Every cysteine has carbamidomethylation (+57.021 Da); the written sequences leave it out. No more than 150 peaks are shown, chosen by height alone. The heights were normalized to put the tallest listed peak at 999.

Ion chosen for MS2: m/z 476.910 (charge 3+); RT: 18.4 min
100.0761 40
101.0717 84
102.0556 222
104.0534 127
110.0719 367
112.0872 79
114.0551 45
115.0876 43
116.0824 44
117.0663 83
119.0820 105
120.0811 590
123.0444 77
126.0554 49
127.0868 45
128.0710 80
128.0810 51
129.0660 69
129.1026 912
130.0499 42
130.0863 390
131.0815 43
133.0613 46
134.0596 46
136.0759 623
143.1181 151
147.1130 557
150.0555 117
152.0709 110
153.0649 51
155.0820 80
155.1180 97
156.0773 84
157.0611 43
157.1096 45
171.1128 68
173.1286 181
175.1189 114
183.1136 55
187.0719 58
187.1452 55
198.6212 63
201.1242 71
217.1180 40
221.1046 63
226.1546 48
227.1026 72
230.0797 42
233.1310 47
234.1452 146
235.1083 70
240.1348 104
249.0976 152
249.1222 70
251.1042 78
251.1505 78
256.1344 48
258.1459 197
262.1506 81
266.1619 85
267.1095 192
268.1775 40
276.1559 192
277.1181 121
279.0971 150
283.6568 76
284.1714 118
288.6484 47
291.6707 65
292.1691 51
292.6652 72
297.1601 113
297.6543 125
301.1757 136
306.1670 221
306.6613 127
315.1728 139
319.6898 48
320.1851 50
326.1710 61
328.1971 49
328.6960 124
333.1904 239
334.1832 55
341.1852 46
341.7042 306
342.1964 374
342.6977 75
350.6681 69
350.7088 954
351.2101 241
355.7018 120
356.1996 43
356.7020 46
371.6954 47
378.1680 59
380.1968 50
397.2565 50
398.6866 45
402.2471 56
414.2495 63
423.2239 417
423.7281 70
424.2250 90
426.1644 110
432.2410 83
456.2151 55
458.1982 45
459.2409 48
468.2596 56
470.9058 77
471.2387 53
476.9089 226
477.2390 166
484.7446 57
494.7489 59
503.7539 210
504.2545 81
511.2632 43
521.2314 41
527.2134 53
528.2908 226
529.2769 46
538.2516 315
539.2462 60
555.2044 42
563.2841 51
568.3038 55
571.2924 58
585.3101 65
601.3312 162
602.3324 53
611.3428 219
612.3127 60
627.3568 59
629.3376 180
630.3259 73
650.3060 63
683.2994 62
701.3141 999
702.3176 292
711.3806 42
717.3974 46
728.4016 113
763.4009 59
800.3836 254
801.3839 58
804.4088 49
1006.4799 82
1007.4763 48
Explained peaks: Imm-E 102.0556, Imm-R-NH3 112.0872, Imm-F 120.0811, y_1-H2O 129.1026, y_1-NH3 130.0863, Imm-Y 136.0759, y_1 147.1130, internal TV-CO 173.1286, internal TV-H2O 183.1136, b_3-H2O++ 198.6212, internal TV 201.1242, internal FE-CO 249.1222, internal YD-CO 251.1042, b_4-NH3++ 256.1344, y_2-H2O 258.1459, b_2-NH3 268.1775, y_2 276.1559, internal FE 277.1181, internal YD 279.0971, b_5-H2O++ 306.1670, b_5-NH3++ 306.6613, b_5++ 315.1728, b_6-H2O++ 355.7018, internal VYD 378.1680, b_3 414.2495, y_3 423.2239, y_3 isotope 424.2250, internal YDF 426.1644, p-H2O+++ 470.9058, p-H2O+++ isotope 471.2387, p+++ 476.9089, p+++ isotope 477.2390, b_8-H2O++ 494.7489, b_8++ 503.7539, b_8++ isotope 504.2545, b_4-NH3 511.2632, b_4 528.2908, y_4 538.2516, b_5-NH3 612.3127, b_5 629.3376, y_5-H2O 683.2994, y_5 701.3141, y_5 isotope 702.3176, b_6-NH3 711.3806, b_6 728.4016, y_6 800.3836, y_6 isotope 801.3839
Peptide call: RKENTVYDFEK 0.99
PTMs: none; Elemental formula: C63H97N17O21; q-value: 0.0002; Organism: Anaerostipes caccae

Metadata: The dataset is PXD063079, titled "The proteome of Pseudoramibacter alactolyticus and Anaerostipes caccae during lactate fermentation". The study covers Anaerostipes caccae and Pseudoramibacter alactolyticus. Conditions of this sample: material: cells; time: mid-exponential phase. The digest was prepared with trypsin. MS2 spectra: HCD, acquired on Q Exactive.